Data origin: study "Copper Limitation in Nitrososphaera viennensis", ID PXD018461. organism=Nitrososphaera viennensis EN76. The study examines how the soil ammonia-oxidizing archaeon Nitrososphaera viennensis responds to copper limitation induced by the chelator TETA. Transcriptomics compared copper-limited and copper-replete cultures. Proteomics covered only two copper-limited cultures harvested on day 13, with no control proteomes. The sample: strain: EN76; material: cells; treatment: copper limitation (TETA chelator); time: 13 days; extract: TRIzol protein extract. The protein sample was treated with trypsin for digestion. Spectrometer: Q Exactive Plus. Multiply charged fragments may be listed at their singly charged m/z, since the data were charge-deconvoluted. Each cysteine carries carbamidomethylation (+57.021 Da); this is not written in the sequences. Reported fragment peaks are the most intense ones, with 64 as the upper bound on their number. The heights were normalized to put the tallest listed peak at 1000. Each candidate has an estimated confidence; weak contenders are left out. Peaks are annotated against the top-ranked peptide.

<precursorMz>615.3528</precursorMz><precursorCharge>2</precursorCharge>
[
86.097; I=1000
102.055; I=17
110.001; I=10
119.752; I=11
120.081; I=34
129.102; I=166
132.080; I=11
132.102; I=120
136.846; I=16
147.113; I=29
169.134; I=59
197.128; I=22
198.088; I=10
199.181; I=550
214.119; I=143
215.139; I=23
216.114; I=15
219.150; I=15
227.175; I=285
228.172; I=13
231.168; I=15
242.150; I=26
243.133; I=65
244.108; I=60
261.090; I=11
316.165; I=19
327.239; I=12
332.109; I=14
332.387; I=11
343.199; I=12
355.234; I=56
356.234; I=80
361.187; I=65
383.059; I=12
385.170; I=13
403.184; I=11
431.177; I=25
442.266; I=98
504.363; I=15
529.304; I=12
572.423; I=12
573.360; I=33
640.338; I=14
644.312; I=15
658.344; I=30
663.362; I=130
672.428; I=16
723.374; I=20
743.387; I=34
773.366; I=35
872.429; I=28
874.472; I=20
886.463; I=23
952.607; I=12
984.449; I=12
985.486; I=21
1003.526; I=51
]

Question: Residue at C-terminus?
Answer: That is leucine or isoleucine (L/I).

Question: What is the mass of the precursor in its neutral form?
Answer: 1228.691 Da [(m/z − 1.00728) × 2].

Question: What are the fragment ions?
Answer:
immonium L/I: 86.097
immonium E: 102.055
y1: 132.102
a2: 199.181
int LE-CO: 215.139
b2: 227.175
int VK: 228.172
y2: 231.168
int LE: 243.133
int VKV: 327.239
int ESD: 332.109
int DVK: 343.199
int ESDV: 431.177
int DVKV: 442.266
y5: 573.360
y6: 672.428
y9: 1003.526

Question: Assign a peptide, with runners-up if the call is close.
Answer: ILESDVKVDVI [high, 99%]